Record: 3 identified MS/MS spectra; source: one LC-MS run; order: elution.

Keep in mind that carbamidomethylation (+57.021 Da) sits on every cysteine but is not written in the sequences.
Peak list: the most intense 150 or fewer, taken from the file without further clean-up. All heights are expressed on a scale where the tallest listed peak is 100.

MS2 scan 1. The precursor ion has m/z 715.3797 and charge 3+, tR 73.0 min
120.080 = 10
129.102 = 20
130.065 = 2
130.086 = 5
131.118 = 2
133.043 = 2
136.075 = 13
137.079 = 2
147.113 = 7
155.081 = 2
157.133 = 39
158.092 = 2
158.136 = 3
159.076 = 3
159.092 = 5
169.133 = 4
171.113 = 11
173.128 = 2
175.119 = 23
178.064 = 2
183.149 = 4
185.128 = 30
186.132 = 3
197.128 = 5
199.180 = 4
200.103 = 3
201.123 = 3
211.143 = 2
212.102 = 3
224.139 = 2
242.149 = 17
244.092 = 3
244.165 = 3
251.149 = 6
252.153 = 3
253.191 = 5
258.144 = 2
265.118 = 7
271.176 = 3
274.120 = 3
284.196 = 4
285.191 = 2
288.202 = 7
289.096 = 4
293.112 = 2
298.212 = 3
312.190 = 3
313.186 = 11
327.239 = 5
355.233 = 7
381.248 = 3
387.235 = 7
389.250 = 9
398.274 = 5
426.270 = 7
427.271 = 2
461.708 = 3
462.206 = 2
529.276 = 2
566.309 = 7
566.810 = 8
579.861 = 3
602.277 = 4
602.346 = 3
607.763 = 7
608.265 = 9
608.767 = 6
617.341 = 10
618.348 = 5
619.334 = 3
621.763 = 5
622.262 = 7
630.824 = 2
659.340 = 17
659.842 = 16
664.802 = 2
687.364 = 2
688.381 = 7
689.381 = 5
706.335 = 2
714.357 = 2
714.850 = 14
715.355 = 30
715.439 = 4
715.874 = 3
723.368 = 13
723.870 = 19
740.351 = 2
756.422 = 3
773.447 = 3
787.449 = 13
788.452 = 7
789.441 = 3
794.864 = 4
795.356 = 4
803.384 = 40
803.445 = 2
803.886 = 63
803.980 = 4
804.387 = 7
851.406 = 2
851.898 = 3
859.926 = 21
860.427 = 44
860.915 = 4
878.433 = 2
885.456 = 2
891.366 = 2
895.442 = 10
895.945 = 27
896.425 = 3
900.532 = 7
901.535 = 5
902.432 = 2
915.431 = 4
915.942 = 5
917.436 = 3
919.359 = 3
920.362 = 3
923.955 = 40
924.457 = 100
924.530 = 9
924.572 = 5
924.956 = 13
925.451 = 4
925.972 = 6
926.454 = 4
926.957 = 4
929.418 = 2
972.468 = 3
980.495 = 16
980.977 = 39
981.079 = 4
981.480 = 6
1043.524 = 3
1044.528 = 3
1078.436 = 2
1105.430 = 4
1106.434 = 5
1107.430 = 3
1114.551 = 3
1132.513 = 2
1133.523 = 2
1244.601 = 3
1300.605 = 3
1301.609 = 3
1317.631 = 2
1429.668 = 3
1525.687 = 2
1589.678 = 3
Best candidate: ALLGALCQGEASAERVETLR
ID confidence: 99%
Other contenders: none close
Molecular formula: C89H154N28O31S | Precursor error: +5.5 ppm | Taxon: Homo sapiens
Peak identities:
803.886 y14 2+ isotope
923.955 y17 2+
803.384 y14 2+
157.133 a2
185.128 b2
175.119 y1
859.926 y15 2+
723.870 y13 2+ isotope
242.149 int(LGA)
659.340 y12 2+
659.842 y12 2+ isotope
980.495 y18 2+
723.368 y13 2+
895.442 y16 2+
389.250 y3
566.810 y10 2+ isotope
288.202 y2
426.270 b5
804.387 y14 2+ 2nd isotope
355.233 b4
387.235 y6 2+
566.309 y10 2+
398.274 a5
327.239 a4
794.864 y14-NH3 2+
284.196 int(LLG)
298.212 b3
158.136 a2 isotope
186.132 b2 isotope
271.176 y2-NH3
133.043 imm C(cam)
427.271 b5 isotope
878.433 b17 2+
158.092 y1-NH3
630.824 y11 2+
851.406 y15-NH3 2+

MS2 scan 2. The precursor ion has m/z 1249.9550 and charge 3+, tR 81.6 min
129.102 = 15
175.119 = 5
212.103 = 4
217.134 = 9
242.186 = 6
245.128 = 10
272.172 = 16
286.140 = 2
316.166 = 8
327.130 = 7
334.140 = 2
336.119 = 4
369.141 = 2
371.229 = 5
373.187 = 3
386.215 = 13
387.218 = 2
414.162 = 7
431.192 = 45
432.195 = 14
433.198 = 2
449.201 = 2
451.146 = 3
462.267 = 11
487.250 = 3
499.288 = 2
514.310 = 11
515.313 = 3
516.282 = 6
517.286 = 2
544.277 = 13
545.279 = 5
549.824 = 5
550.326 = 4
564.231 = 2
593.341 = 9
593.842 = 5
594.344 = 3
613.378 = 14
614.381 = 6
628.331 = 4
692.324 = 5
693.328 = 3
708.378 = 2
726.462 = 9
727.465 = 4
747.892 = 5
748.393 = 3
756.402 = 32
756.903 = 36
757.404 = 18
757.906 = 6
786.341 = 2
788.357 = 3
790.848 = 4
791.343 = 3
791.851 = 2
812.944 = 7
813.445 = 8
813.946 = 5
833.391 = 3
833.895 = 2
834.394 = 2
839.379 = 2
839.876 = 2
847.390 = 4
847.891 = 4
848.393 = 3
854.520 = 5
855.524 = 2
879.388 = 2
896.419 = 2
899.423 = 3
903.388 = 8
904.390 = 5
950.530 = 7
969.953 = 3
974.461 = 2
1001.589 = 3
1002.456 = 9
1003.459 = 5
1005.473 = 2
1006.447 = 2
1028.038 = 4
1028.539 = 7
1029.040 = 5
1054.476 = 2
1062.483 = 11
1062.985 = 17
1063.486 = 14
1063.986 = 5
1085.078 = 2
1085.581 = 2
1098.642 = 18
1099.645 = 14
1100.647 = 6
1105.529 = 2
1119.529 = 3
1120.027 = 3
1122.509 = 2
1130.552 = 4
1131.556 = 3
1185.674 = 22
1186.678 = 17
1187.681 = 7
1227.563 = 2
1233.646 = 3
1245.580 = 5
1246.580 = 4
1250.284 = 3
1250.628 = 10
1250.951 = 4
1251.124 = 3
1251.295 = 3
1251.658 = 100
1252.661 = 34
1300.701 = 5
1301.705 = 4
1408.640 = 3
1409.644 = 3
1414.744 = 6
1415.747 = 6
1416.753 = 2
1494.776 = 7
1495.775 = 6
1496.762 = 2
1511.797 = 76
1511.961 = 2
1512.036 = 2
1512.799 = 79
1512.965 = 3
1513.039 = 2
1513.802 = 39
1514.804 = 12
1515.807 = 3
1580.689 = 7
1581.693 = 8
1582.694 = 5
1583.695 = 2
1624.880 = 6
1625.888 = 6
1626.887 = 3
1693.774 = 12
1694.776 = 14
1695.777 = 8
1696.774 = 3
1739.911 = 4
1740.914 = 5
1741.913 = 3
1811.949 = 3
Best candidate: LKEQECDVKDYGDLPFADIPNDSPFQIVKNPR
ID confidence: 99%
Other contenders: none close
Molecular formula: C166H255N43O54S | Precursor error: +4.8 ppm | Taxon: Homo sapiens
Peak identities:
1512.799 y13 isotope
1511.797 y13
431.192 int(PFAD)
1513.802 y13 2nd isotope
756.903 y13 2+ isotope
756.402 y13 2+
1185.674 y10
1098.642 y9
757.404 y13 2+ 2nd isotope
1186.678 y10 isotope
1062.985 b18 2+ isotope
272.172 y2
613.378 y5
1063.486 b18 2+ 2nd isotope
432.195 int(PFAD) isotope
1099.645 y9 isotope
1694.776 b14 isotope
544.277 int(PFADI)
386.215 y3
1693.774 b14
1514.804 y13 3rd isotope
514.310 y4
1062.483 b18 2+
245.128 int(PF)
593.341 y10 2+
217.134 int(PF-CO)
726.462 y6
1002.456 b8
316.166 int(PFA)
813.445 y14 2+ isotope
1695.777 b14 2nd isotope
1581.693 b13 isotope
903.388 b7
327.130 int(PND)
1580.689 b13
812.944 y14 2+
414.162 int(PNDS)
1187.681 y10 2nd isotope
1494.776 y13-NH3
1028.539 y18 2+ isotope
1625.888 y14 isotope
242.186 b2
1495.775 y13-NH3 isotope
757.906 y13 2+ 3rd isotope
1100.647 y9 2nd isotope
1414.744 y12
1624.880 y14
614.381 y5 isotope
1415.747 y12 isotope
549.824 y9 2+
371.229 b3
593.842 y10 2+ isotope
1300.701 y11
1003.459 b8 isotope
1063.986 b18 2+ 3rd isotope
545.279 int(PFADI) isotope
1740.914 y15 isotope
747.892 y13-NH3 2+
1029.040 y18 2+ 2nd isotope
1582.694 b13 2nd isotope
1245.580 b10
175.119 y1
813.946 y14 2+ 2nd isotope
854.520 y7
904.390 b7 isotope
847.891 b14 2+ isotope
628.331 b5
1246.580 b10 isotope
790.848 b13 2+
550.326 y9 2+ isotope
1739.911 y15
1301.705 y11 isotope
1028.038 y18 2+
727.465 y6 isotope
1130.552 b9
847.390 b14 2+
212.103 int(PN)
336.119 int(DYG)
515.313 y4 isotope
791.343 b13 2+ isotope
748.393 y13-NH3 2+ isotope
1741.913 y15 2nd isotope
373.187 int(PFQ)
1696.774 b14 3rd isotope
1408.640 b11
1409.644 b11 isotope
1626.887 y14 2nd isotope
1001.589 y8
451.146 int(DYGD)
1131.556 b9 isotope
594.344 y10 2+ 2nd isotope
788.357 b6
848.393 b14 2+ 2nd isotope
387.218 y3 isotope
499.288 b4
1416.753 y12 2nd isotope
286.140 int(GDL)
433.198 int(PFAD) 2nd isotope
974.461 a8
855.524 y7 isotope
334.140 int(FAD)
1227.563 b10-H2O
791.851 b13 2+ 2nd isotope
449.201 int(YGDL)
1583.695 b13 3rd isotope

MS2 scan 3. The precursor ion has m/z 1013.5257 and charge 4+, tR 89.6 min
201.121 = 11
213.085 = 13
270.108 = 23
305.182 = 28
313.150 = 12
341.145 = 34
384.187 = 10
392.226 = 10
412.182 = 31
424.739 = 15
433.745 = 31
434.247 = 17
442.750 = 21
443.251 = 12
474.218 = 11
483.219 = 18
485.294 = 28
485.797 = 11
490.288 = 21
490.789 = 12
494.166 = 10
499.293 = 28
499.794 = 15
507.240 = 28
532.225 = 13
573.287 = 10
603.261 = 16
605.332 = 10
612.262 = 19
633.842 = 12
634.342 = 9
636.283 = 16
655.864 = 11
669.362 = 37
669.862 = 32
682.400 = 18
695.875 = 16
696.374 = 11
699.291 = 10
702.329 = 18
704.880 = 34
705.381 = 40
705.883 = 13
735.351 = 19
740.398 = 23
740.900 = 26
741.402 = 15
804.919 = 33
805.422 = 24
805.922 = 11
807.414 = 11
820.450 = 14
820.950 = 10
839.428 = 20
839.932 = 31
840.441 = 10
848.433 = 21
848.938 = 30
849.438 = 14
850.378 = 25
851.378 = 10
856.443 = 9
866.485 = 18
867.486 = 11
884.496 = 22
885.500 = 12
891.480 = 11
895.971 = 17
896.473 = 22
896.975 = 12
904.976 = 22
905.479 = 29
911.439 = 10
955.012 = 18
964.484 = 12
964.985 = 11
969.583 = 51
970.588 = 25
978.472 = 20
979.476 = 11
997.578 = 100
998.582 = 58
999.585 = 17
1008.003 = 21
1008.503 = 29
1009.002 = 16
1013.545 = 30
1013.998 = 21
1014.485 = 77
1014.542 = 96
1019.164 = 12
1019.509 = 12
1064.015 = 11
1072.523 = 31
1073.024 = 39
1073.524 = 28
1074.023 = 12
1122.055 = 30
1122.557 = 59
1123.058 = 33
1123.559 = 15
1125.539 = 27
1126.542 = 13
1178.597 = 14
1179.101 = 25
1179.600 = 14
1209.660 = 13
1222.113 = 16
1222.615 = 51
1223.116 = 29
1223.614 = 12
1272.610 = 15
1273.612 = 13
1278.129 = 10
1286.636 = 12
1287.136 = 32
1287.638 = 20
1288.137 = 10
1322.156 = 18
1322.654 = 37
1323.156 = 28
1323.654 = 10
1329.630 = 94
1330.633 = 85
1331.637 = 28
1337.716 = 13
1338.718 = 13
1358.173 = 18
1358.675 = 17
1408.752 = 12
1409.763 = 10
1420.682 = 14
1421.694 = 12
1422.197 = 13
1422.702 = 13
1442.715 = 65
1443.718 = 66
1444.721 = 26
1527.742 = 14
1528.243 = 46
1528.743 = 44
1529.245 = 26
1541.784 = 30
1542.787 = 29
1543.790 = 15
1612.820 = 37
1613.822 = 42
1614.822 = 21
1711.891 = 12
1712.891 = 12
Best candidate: KRTGPAATTLPDGAAAESLVESSEVAVIGFFKDVESDSAK
ID confidence: 99%
Other contenders: none close
Molecular formula: C176H284N46O63 | Precursor error: +7.5 ppm | Taxon: Homo sapiens
Peak identities:
997.578 b10
1329.630 y12
1330.633 y12 isotope
1443.718 y13 isotope
1442.715 y13
1122.557 y21 2+ isotope
998.582 b10 isotope
969.583 a10
1222.615 y37 3+
1528.243 y30 2+ isotope
1528.743 y30 2+ 2nd isotope
1613.822 y15 isotope
705.381 b15 2+ isotope
1073.024 y20 2+ isotope
1322.654 y25 2+ isotope
669.362 b14 2+
1612.820 y15
341.145 int(PDGA)
704.880 b15 2+
804.919 b17 2+
1123.058 y21 2+ 2nd isotope
669.862 b14 2+ isotope
1287.136 y24 2+ isotope
433.745 b9-H2O 2+
1072.523 y20 2+
412.182 int(PDGAA)
839.932 b18-H2O 2+ isotope
848.938 b18 2+ isotope
1122.055 y21 2+
1541.784 y14
1542.787 y14 isotope
1008.503 y19 2+ isotope
905.479 b19 2+ isotope
1073.524 y20 2+ 2nd isotope
1323.156 y25 2+ 2nd isotope
305.182 y3
507.240 y5
499.293 b10 2+
1331.637 y12 2nd isotope
1125.539 y10
1444.721 y13 2nd isotope
1529.245 y30 2+ 3rd isotope
740.900 b16 2+ isotope
1179.101 y22 2+ isotope
970.588 a10 isotope
850.378 y8
805.422 b17 2+ isotope
740.398 b16 2+
270.108 int(PDG)
896.473 b19-NH3 2+
884.496 b9
904.976 b19 2+
1008.003 y19 2+
848.433 b18 2+
490.288 b10-H2O 2+
1614.822 y15 2nd isotope
442.750 b9 2+
1287.638 y24 2+ 2nd isotope
978.472 y9
839.428 b18-H2O 2+
735.351 y7
866.485 b9-H2O
1322.156 y25 2+
682.400 b7
483.219 int(PDGAAA)
895.971 b19-H2O 2+
999.585 b10 2nd isotope
434.247 b9-H2O 2+ isotope
1009.002 y19 2+ 2nd isotope
636.283 y6
1222.113 y23 2+
695.875 b15-H2O 2+
741.402 b16 2+ 2nd isotope
499.794 b10 2+ isotope
1272.610 y11
1123.559 y21 2+ 3rd isotope
1543.790 y14 2nd isotope
1179.600 y22 2+ 2nd isotope
1527.742 y30 2+
1178.597 y22 2+
849.438 b18 2+ 2nd isotope
1126.542 y10 isotope
705.883 b15 2+ 2nd isotope
1273.612 y11 isotope
1338.718 b14 isotope
1337.716 b14
1209.660 b12
213.085 int(PD)
1286.636 y24 2+
1712.891 y16 isotope
443.251 b9 2+ isotope
964.484 y18 2+
1074.023 y20 2+ 3rd isotope
1711.891 y16
490.789 b10-H2O 2+ isotope
633.842 b13 2+
1408.752 b15
885.500 b9 isotope
896.975 b19-NH3 2+ isotope
867.486 b9-H2O isotope
805.922 b17 2+ 2nd isotope
1064.015 y20-NH3 2+
201.121 y2-NH3
964.985 y18 2+ isotope
696.374 b15-H2O 2+ isotope
979.476 y9 isotope
1278.129 y24-NH3 2+
1323.654 y25 2+ 3rd isotope
1288.137 y24 2+ 3rd isotope
605.332 b12 2+
392.226 b8 2+
840.441 b18-H2O 2+ 2nd isotope
851.378 y8 isotope
1409.763 b15 isotope
856.443 y16 2+
634.342 b13 2+ isotope

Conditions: The sample was prepared from Homo sapiens. Recorded for this sample: clinical group: histologically normal; time: fetal; material: liver; extract: basic reversed-phase peptide fractionation; method: basic reversed-phase fractionation, LTQ Orbitrap Elite; fraction: 31. Proteins were proteolysed with trypsin. Precursors were fragmented using HCD.